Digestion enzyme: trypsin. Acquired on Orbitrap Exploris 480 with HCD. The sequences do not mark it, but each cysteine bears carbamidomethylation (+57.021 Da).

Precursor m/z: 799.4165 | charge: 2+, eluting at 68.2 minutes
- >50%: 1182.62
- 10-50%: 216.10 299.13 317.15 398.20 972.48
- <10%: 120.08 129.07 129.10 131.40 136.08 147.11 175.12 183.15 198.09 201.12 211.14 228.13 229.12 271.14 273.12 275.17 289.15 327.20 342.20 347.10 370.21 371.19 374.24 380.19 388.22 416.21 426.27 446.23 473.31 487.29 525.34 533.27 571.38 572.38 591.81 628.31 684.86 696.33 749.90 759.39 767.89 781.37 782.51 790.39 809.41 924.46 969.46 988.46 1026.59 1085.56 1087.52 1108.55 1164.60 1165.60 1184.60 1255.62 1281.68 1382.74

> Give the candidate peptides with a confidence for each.
TNTVPLYLYSNGQK
Confidence: 99%

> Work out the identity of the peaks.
{"y10": 1182.62, "b3-H2O": 299.13, "b3": 317.15, "b2": 216.10, "b4-H2O": 398.20, "y8": 972.48, "y6": 696.33, "y10-NH3": 1165.60, "y7": 809.41, "y5": 533.27, "y10^2+": 591.81, "y1-H2O": 129.10, "internal TV": 201.12, "y11": 1281.68, "internal PL-CO": 183.15, "b4": 416.21, "internal PL": 211.14, "y12": 1382.74, "y9": 1085.56, "y1": 147.11, "y2": 275.17, "a4": 388.22, "a3": 289.15, "internal PLYL": 487.29, "y4": 446.23, "y10-H2O": 1164.60, "Imm-Y": 136.08, "b2-H2O": 198.09}

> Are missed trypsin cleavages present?
Zero missed sites.

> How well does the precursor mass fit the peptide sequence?
The m/z calculates to 799.4147, so the error is +2.3 ppm.